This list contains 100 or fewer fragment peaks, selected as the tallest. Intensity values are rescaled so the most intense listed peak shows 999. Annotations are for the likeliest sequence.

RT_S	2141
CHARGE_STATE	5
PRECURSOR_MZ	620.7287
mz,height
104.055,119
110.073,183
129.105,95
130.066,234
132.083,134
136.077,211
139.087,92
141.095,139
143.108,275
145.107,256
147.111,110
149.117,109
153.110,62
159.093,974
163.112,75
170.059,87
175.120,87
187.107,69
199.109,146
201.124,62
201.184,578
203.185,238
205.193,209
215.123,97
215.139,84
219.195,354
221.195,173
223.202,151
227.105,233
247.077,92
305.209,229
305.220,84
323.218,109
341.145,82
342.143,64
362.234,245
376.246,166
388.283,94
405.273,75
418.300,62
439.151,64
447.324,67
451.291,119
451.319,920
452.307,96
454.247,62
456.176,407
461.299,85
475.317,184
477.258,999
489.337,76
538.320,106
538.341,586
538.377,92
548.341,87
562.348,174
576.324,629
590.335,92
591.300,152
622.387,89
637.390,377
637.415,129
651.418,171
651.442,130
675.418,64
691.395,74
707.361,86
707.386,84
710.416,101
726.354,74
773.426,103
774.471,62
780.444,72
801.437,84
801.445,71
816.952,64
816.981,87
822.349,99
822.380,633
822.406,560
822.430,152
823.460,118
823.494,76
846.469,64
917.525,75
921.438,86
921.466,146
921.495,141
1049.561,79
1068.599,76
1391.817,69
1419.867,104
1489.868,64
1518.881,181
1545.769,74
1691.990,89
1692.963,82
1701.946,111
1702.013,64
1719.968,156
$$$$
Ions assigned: 104.055 (imm M) | 159.093 (imm W) | 305.209 (whole tag) | 341.145 (internal PEN) | 362.234 (b1) | 451.319 (y1) | 477.258 (b2) | 548.341 (a3) | 576.324 (b3) | 637.390 (y2) | 707.361 (b4) | 822.406 (b5) | 921.466 (b6) | 1049.561 (y5) | 1692.963 (b10)
Potential peptides:
#1 (itraq8)-GDVMDVIEK(itraq8)PENDPEWWK(itraq8) (prob. 0.99)
Chemical formula: C119[13C]21H215N32[15N]3O41S
Monoisotopic mass: 3098.6151 Da
Precursor error: -2.6 ppm
Matched intensity: 33%
Backbone bonds with an ion: 10 of 17
Organism: Felis catus
Order taken from the database: I7-P10, E11-D13, P14-W16

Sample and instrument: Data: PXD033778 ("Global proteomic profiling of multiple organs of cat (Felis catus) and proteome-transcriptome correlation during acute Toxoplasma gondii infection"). Sample source (organism): Felis catus. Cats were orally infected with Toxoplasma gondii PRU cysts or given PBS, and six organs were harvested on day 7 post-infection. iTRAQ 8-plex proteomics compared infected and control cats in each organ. Digestion protease: trypsin. The instrument in this experiment was TripleTOF 5600.